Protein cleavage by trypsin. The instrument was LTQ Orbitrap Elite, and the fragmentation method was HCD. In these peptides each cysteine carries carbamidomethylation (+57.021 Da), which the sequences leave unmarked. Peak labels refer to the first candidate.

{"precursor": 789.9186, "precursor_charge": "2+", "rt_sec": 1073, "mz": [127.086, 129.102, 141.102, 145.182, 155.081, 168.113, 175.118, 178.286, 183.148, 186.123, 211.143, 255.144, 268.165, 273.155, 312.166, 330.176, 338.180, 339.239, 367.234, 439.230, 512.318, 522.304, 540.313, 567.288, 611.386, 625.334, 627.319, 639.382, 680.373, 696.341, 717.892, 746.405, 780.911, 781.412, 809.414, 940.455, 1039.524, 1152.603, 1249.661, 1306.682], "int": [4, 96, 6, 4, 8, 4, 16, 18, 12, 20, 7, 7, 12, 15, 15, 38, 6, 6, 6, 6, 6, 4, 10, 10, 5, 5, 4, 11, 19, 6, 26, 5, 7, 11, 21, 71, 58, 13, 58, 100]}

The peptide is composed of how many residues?
Length: 14 residues.

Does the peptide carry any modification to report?
No, none.

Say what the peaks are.
y1 +R = 175.118, y2 +Y = 338.180, y3 +T = 439.230, y4 +Q = 567.288, y5 +L = 680.373, y6 +E = 809.414, y7 +M = 940.455, y8 +V = 1039.524, y9 +I = 1152.603, y10 +P = 1249.661, y10^2+ = 625.334, y11 +G = 1306.682, y12^2+ +K = 717.892, y13^2+ +G = 746.405, b3 +SGK = 273.155, b4 +G = 330.176, b6 +PI = 540.313, b7 +V = 639.382, b3-18 = 255.144, b4-18 = 312.166, b6-18 = 522.304, a6 = 512.318, a7 = 611.386, prec-18^2+ = 780.911, prec-17^2+ = 781.412, internal GP-28 = 127.086, internal GP = 155.081, internal PI-28 = 183.148, internal GK = 186.123, internal PI = 211.143, internal GPI = 268.165, internal GPIV = 367.234

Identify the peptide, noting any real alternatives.
SGKGPIVMELQTYR
ID confidence: firm, 99%

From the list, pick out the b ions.
b3, b4, b6 and b7.

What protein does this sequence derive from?
Pyruvate dehydrogenase E1 component subunit alpha, testis-specific form, mitochondrial (Pdha2, P35487), residues 276 to 289.